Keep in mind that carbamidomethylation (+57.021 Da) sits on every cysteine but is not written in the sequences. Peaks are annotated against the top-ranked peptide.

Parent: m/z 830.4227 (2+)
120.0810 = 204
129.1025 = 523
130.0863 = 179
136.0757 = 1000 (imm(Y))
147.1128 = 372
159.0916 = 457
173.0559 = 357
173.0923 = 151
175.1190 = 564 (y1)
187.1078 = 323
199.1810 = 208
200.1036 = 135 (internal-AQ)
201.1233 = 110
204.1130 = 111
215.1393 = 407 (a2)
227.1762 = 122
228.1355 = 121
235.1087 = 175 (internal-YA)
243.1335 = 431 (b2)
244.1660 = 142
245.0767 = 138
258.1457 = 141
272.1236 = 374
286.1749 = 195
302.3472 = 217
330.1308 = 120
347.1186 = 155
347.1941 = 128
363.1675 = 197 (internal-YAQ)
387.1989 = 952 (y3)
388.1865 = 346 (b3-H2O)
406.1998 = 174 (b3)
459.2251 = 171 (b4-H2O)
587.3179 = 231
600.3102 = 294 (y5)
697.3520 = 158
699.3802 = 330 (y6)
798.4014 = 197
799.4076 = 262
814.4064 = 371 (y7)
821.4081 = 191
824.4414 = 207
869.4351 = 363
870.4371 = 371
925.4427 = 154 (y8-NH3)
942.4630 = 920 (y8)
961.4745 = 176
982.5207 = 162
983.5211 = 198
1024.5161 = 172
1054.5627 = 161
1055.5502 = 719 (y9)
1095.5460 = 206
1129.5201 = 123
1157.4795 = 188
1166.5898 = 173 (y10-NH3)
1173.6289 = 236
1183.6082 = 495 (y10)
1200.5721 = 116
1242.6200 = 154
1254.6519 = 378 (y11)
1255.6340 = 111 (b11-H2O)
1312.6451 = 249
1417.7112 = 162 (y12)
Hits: {"ELYAQIQDVNVPDR": 0.99}
Calculated mass: 1658.8264 Da | Error: +2.7 ppm | Bond coverage: 10 of 13 | Measured neutral mass: 1658.831 Da

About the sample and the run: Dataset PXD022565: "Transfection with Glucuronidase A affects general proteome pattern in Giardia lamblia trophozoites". Organism: Giardia duodenalis assemblage B. Conditions of this sample: strain: WBC6; material: trophozoites; genotype: wild type (untransfected); medium: modified TYI-S-33. The peptides come from proteins digested with trypsin. Instrument: Q Exactive HF (fragmentation by HCD).